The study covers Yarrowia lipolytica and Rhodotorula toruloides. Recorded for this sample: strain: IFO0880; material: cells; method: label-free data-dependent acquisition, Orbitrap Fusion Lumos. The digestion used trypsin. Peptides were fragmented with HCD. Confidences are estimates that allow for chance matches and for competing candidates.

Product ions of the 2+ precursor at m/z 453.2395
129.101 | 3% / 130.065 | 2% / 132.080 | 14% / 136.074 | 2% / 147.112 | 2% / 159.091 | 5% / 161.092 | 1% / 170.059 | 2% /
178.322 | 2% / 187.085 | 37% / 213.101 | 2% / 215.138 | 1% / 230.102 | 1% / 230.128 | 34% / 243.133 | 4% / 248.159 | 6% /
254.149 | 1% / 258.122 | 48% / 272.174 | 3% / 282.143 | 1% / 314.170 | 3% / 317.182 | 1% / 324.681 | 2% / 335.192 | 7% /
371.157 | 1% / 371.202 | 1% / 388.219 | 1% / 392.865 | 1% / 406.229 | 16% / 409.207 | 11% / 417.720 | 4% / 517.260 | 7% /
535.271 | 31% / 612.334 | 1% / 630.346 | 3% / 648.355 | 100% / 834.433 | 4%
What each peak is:
* 129.101 = y1-H2O
* 147.112 = y1
* 159.091 = imm. W
* 215.138 = internal IE-CO
* 230.128 = a2
* 243.133 = internal IE
* 248.159 = y2
* 258.122 = b2
* 314.170 = internal IEA
* 317.182 = y3-H2O
* 324.681 = y6^2
* 335.192 = y3
* 388.219 = y4-H2O
* 406.229 = y4
* 409.207 = y7-NH3^2
* 417.720 = y7^2
* 517.260 = y5-H2O
* 535.271 = y5
* 630.346 = y6-H2O
* 648.355 = y6
* 834.433 = y7
Proposed peptide: AWIEASTK (0.99)
PTMs: none; Error: -1.1 ppm; Observed mass: 904.464 Da; Peptide ends: one end was not made by the enzyme; Stretches of unproven order: none